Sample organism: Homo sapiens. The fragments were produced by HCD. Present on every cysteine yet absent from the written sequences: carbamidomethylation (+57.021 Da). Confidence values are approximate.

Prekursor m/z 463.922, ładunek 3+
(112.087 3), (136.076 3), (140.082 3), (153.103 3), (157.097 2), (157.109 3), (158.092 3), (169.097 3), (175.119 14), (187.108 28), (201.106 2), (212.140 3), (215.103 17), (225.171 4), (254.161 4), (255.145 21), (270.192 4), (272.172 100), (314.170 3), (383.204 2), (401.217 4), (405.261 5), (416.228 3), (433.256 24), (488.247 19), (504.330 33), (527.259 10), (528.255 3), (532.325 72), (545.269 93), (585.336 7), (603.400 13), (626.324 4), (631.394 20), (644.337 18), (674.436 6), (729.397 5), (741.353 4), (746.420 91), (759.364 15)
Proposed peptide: RIYVVDVGSEPR
Estimated confidence: high
Mods: none | Formula: C61H100N18O19 | Monoisotopic mass: 1388.7412 Da | Matched intensity: 95% | Protein: Methanethiol oxidase (SELENBP1, Q13228) | Residues: 103-114 | Protein's organism: Homo sapiens
Assignments: 112.087 R-NH3 immonium; 136.076 Y immonium; 157.097 internal VG; 157.109 y1-H2O; 158.092 y1-NH3; 175.119 y1; 187.108 internal VD-CO; 215.103 internal VD; 254.161 y2-H2O; 255.145 y2-NH3; 270.192 b2; 272.172 y2; 314.170 internal VVD; 383.204 y3-H2O; 401.217 y3; 405.261 a3; 416.228 b3-NH3; 433.256 b3; 488.247 y4; 504.330 a4; 527.259 y5-H2O; 532.325 b4; 545.269 y5; 603.400 a5; 626.324 y6-H2O; 631.394 b5; 644.337 y6; 729.397 b6-NH3; 741.353 y7-H2O; 746.420 b6; 759.364 y7